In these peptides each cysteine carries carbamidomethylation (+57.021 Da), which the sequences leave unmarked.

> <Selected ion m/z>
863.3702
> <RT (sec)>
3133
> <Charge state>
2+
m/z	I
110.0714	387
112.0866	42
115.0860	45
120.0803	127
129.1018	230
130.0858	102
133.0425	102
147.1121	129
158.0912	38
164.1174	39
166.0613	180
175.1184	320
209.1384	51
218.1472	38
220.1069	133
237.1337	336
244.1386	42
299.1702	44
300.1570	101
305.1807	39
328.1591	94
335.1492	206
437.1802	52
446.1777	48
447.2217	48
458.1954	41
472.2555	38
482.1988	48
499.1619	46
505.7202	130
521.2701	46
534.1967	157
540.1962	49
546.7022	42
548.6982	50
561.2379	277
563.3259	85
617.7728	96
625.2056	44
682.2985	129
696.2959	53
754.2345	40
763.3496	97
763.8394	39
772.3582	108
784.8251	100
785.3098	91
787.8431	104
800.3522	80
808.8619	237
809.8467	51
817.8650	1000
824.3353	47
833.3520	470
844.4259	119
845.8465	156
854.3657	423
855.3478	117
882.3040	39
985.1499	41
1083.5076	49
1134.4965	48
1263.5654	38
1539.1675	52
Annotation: -
Peptide call: no confident match

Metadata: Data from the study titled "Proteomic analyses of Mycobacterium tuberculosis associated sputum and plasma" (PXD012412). The study covers Mycobacterium tuberculosis and Homo sapiens. Sample conditions: extract: FASP tryptic digest. Digestion of the proteins employed trypsin. Acquired on Q Exactive with HCD.